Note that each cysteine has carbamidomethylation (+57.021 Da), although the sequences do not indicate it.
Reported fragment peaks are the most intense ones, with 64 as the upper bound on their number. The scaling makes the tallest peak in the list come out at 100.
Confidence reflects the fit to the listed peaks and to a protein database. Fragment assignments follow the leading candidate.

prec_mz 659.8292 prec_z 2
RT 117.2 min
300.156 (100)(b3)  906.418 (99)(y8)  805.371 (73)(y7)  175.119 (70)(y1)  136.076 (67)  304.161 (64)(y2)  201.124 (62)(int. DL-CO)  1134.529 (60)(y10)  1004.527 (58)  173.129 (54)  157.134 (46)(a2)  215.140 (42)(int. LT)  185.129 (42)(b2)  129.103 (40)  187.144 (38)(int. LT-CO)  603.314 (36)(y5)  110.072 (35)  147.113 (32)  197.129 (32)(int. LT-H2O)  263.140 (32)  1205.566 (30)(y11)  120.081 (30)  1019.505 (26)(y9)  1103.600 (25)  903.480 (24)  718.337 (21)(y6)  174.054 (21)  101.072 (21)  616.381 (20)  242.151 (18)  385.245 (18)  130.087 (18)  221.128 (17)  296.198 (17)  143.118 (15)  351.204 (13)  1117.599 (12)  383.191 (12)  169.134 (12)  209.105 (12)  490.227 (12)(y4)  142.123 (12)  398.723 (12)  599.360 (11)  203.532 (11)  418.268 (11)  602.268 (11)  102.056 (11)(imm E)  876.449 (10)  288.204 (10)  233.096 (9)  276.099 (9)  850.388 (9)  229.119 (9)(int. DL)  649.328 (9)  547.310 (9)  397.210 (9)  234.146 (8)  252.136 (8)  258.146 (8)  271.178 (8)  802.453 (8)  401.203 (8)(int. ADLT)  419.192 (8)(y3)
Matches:
#1 IADLTSDLADER - 99%
Molecular formula: C54H91N15O23 | Precursor error: +2.0 ppm | Intensity explained: 53% | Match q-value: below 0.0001 | Protein: Unconventional myosin-XVIIIb (MYO18B, Q8IUG5) | Position in protein: 1439-1450 | Species: Homo sapiens

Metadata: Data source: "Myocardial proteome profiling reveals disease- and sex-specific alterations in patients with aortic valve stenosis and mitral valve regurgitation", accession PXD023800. Taxonomy: Homo sapiens. Experimental condition: run type: pooled QC; method: Q Exactive HF-X, label-free data-dependent acquisition, unfractionated. The digestion used trypsin. Fragmentation technique: HCD.